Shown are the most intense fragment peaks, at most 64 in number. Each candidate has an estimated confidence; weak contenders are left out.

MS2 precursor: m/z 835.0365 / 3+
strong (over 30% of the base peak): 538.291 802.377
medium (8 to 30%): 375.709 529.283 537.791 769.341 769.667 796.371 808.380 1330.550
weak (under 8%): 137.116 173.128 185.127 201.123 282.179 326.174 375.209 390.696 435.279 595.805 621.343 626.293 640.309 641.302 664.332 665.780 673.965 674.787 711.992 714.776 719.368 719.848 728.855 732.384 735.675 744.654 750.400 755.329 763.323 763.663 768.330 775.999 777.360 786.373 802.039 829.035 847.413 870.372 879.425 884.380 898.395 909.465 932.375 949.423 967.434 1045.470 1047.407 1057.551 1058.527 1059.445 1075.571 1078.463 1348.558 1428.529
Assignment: SLAPDR[+10.0083]S[+79.9663]DDEHDPLDNTSR[+10.0083]PR[+10.0083]
Match probability: 95%
Lower-ranked matches: nothing close
Calculated mass: 2502.0915 Da; Matched intensity: 69%; Cleavages seen: 10 of 20; Protein's organism: Homo sapiens
Marked peaks: 185.127 y1 | 282.179 y2 | 750.400 y6 | 375.709 y6^2+ | 1075.571 y9 | 538.291 y9^2+ | 595.805 y10^2+ | 664.332 y11^2+ | 728.855 y12^2+ | 786.373 y13^2+ | 744.654 y18^3+ | 768.330 y19^3+ | 201.123 b2 | 932.375 b8 | 1047.407 b9 | 1428.529 b12 | 714.776 b12^2+ | 1057.551 y9-H2O | 529.283 y9-H2O^2+ | 719.848 y12-H2O^2+ | 777.360 y13-H2O^2+ | 1059.445 y17-NH3^2+ | 719.368 b7-H3PO4 | 949.423 b9-H3PO4 | 1078.463 b10-H3PO4 | 1330.550 b12-H3PO4 | 665.780 b12-H3PO4^2+ | 173.128 a2 | 802.377 precursor-H3PO4^3+ | 829.035 precursor-H2O^3+ | 326.174 internal DPL

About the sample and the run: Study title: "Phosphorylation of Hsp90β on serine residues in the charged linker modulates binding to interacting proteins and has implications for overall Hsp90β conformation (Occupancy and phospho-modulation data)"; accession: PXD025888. This sample is of Homo sapiens origin. For these measurements the instrument was Orbitrap Fusion.